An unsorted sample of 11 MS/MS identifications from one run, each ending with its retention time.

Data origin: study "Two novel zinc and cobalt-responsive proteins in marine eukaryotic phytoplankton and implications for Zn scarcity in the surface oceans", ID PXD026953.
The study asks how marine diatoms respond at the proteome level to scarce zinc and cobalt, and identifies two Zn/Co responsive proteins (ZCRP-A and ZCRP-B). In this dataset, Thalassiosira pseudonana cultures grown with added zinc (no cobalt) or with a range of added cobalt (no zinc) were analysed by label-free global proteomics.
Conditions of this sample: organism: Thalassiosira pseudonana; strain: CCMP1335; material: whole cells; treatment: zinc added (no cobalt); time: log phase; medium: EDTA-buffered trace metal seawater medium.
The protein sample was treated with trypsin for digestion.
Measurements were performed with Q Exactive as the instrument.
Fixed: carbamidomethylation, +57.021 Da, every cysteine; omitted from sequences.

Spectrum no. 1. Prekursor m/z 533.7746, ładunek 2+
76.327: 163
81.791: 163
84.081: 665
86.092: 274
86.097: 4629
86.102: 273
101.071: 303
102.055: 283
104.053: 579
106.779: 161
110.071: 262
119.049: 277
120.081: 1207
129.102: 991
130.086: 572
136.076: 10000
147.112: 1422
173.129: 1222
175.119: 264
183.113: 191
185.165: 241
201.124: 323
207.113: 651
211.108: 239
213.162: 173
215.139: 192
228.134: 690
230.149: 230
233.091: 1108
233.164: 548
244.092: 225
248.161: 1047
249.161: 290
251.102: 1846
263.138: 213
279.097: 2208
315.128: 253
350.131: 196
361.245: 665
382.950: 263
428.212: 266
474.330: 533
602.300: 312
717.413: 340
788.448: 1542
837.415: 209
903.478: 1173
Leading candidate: YDANELLTK [0.99]
Ions assigned: 84.081 -> immonium K-NH3 | 86.097 -> immonium L/I | 102.055 -> immonium E | 129.102 -> y(1)-H2O | 130.086 -> y(1)-NH3 | 136.076 -> immonium Y | 147.112 -> y(1) | 215.139 -> int LT | 230.149 -> y(2)-H2O | 244.092 -> int NE | 248.161 -> y(2) | 251.102 -> a(2) | 279.097 -> b(2) | 315.128 -> int ANE | 350.131 -> b(3) | 361.245 -> y(3) | 428.212 -> int ANEL | 474.330 -> y(4) | 717.413 -> y(6) | 788.448 -> y(7) | 903.478 -> y(8)
RT: 85.5 min

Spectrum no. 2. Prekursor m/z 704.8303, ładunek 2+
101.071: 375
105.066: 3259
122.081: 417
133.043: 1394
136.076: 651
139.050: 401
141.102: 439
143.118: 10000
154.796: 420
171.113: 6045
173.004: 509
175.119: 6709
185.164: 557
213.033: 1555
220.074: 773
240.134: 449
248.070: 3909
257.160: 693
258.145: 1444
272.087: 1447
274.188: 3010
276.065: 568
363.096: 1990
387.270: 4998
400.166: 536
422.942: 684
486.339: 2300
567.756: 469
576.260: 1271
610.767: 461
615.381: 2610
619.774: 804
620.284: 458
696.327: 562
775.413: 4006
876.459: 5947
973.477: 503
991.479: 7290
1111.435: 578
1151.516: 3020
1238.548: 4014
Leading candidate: GLSCDTCEVLVR [0.99]
Ions assigned: 133.043 -> immonium C(cam) | 143.118 -> a(2) | 171.113 -> b(2) | 175.119 -> y(1) | 220.074 -> int SC-CO | 240.134 -> b(3)-H2O | 248.070 -> int SC | 257.160 -> y(2)-NH3 | 258.145 -> b(3) | 274.188 -> y(2) | 276.065 -> int CD | 363.096 -> int SCD | 387.270 -> y(3) | 400.166 -> b(4)-H2O | 486.339 -> y(4) | 576.260 -> y(9)²⁺ | 610.767 -> y(10)-H2O²⁺ | 615.381 -> y(5) | 619.774 -> y(10)²⁺ | 775.413 -> y(6) | 876.459 -> y(7) | 973.477 -> y(8)-H2O | 991.479 -> y(8) | 1151.516 -> y(9) | 1238.548 -> y(10)
RT: 93.2 min

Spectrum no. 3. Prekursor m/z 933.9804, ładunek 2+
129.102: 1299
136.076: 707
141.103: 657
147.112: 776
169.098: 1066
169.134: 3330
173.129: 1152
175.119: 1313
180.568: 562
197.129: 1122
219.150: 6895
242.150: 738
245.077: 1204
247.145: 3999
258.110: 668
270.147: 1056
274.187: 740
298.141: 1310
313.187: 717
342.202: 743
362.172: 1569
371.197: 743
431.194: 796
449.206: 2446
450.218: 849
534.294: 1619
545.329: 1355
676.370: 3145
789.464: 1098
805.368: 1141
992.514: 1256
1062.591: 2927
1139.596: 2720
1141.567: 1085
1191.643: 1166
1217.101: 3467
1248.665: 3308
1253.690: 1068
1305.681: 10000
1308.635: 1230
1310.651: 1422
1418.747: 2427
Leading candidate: FVDSLGGETATIMGDLLK [0.99]
Ions assigned: 129.102 -> y(1)-H2O | 147.112 -> y(1) | 219.150 -> a(2) | 247.145 -> b(2) | 342.202 -> int DLL | 362.172 -> b(3) | 431.194 -> b(4)-H2O | 449.206 -> b(4) | 545.329 -> y(5) | 676.370 -> y(6) | 789.464 -> y(7) | 805.368 -> b(8) | 1062.591 -> y(10) | 1191.643 -> y(11) | 1248.665 -> y(12) | 1305.681 -> y(13) | 1418.747 -> y(14)
RT: 210.1 min

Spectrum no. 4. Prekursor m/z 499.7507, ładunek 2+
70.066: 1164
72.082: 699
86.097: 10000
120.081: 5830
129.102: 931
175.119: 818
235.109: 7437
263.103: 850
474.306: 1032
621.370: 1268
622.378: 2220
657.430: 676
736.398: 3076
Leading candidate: DFDFSVIR [0.98]
Ions assigned: 72.082 -> immonium V | 86.097 -> immonium L/I | 120.081 -> immonium F | 175.119 -> y(1) | 235.109 -> a(2) | 263.103 -> b(2) | 474.306 -> y(4) | 621.370 -> y(5) | 736.398 -> y(6)
RT: 147.0 min

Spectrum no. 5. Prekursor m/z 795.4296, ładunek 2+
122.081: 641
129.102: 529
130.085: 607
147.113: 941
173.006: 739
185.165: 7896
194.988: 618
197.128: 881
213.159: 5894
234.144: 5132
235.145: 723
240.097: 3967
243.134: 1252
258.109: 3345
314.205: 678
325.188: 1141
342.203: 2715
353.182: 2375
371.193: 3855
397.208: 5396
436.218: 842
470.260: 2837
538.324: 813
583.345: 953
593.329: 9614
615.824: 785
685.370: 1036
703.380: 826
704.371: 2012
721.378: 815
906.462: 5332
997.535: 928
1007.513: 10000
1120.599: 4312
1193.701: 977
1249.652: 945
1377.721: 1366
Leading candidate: VLEQLTGQQPVYSK [0.99]
Ions assigned: 129.102 -> y(1)-H2O | 130.085 -> y(1)-NH3 | 147.113 -> y(1) | 185.165 -> a(2) | 197.128 -> int PV | 213.159 -> b(2) | 234.144 -> y(2) | 240.097 -> int EQ-H2O | 243.134 -> int LE | 258.109 -> int EQ | 314.205 -> a(3) | 325.188 -> int QPV | 342.203 -> b(3) | 353.182 -> int LEQ-H2O | 371.193 -> int LEQ | 397.208 -> y(3) | 470.260 -> b(4) | 583.345 -> b(5) | 593.329 -> y(5) | 615.824 -> y(11)-H2O²⁺ | 703.380 -> y(6)-H2O | 906.462 -> y(8) | 997.535 -> b(9) | 1007.513 -> y(9) | 1120.599 -> y(10)
RT: 94.1 min

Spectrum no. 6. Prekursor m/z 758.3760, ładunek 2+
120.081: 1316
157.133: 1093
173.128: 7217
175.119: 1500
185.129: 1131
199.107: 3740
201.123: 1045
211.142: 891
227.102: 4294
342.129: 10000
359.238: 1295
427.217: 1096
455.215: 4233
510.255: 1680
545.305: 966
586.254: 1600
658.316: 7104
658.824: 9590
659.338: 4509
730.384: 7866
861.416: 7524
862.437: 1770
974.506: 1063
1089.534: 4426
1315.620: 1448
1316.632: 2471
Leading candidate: SIPEDLMANADLAR [0.99]
Ions assigned: 157.133 -> int LA-CO | 173.128 -> a(2) | 175.119 -> y(1) | 185.129 -> int LA | 199.107 -> int PE-CO | 201.123 -> b(2) | 211.142 -> int IP | 227.102 -> int PE | 342.129 -> int PED | 359.238 -> y(3) | 427.217 -> b(4) | 455.215 -> int IPED | 545.305 -> y(5) | 586.254 -> int PEDLM | 658.316 -> y(12)²⁺ | 659.338 -> y(6) | 730.384 -> y(7) | 861.416 -> y(8) | 974.506 -> y(9) | 1089.534 -> y(10) | 1315.620 -> y(12)
RT: 144.8 min

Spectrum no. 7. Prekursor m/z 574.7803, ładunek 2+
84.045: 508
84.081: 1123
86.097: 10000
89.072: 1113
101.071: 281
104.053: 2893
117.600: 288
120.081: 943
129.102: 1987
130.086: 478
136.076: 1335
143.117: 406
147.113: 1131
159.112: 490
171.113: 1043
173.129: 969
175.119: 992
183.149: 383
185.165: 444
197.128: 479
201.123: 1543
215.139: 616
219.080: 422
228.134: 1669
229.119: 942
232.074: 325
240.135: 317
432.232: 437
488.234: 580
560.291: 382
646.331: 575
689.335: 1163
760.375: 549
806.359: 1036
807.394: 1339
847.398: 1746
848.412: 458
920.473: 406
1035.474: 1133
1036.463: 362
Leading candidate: LGMSAEQAWR [0.99]
Ions assigned: 84.045 -> immonium E-H2O | 86.097 -> immonium L/I | 101.071 -> immonium Q | 104.053 -> immonium M | 143.117 -> a(2) | 171.113 -> b(2) | 175.119 -> y(1) | 219.080 -> int MS | 432.232 -> y(3) | 560.291 -> y(4) | 689.335 -> y(5) | 760.375 -> y(6) | 847.398 -> y(7) | 1035.474 -> y(9)
RT: 97.2 min

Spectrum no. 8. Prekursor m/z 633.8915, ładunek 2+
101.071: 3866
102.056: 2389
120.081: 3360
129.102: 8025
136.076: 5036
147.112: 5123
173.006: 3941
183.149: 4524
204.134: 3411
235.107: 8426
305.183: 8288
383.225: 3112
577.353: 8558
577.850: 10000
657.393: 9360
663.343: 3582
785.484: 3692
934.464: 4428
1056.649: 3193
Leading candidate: LPATVKPGVVTGK [0.99]
Ions assigned: 129.102 -> y(1)-H2O | 147.112 -> y(1) | 183.149 -> a(2) | 204.134 -> y(2) | 305.183 -> y(3) | 383.225 -> b(4) | 577.353 -> y(12)²⁺ | 577.850 -> y(12)²⁺ M+1 | 657.393 -> y(7) | 785.484 -> y(8) | 1056.649 -> y(11)
RT: 69.8 min

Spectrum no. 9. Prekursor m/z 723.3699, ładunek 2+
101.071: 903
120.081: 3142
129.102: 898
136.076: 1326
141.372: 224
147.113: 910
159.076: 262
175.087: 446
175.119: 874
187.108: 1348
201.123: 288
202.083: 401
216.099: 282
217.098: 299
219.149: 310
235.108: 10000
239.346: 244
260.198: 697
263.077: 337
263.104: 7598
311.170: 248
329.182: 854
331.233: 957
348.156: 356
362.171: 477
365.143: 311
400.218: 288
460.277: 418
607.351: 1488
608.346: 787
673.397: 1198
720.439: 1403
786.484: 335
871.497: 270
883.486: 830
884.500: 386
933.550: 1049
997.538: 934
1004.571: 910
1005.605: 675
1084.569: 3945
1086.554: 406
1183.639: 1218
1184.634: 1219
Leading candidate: DFVSNYIFEALK [0.99]
Ions assigned: 120.081 -> immonium F | 129.102 -> y(1)-H2O | 136.076 -> immonium Y | 147.113 -> y(1) | 187.108 -> int VS | 202.083 -> int SN | 235.108 -> a(2) | 260.198 -> y(2) | 263.104 -> b(2) | 331.233 -> y(3) | 348.156 -> int FEA | 362.171 -> b(3) | 365.143 -> int SNY | 460.277 -> y(4) | 607.351 -> y(5) | 720.439 -> y(6) | 883.486 -> y(7) | 997.538 -> y(8) | 1084.569 -> y(9) | 1183.639 -> y(10) | 1184.634 -> y(10) M+1
RT: 209.9 min

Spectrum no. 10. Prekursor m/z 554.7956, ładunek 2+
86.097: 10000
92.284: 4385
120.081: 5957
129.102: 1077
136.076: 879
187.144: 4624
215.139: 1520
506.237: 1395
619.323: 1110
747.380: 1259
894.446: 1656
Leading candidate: TLFQLMAER [0.99]
Ions assigned: 86.097 -> immonium L/I | 120.081 -> immonium F | 187.144 -> a(2) | 215.139 -> b(2) | 506.237 -> y(4) | 619.323 -> y(5) | 747.380 -> y(6) | 894.446 -> y(7)
RT: 157.4 min

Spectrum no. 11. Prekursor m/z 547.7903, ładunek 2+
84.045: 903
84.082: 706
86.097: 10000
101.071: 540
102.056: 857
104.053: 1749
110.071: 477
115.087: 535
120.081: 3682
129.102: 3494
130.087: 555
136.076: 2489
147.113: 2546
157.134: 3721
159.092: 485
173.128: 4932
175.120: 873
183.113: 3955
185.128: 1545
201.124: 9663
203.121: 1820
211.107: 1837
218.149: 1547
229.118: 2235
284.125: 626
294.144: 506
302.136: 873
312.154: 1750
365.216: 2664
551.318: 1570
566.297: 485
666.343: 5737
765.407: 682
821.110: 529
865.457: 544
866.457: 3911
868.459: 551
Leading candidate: EVTVDSVFAK [0.99]
Ions assigned: 84.045 -> immonium E-H2O | 84.082 -> immonium K-NH3 | 102.056 -> a(1) | 120.081 -> immonium F | 129.102 -> y(1)-H2O | 130.087 -> y(1)-NH3 | 147.113 -> y(1) | 201.124 -> a(2) | 211.107 -> b(2)-H2O | 218.149 -> y(2) | 229.118 -> b(2) | 284.125 -> int VDS-H2O | 302.136 -> int VDS | 312.154 -> b(3)-H2O | 365.216 -> y(3) | 551.318 -> y(5) | 666.343 -> y(6) | 765.407 -> y(7) | 866.457 -> y(8)
RT: 107.0 min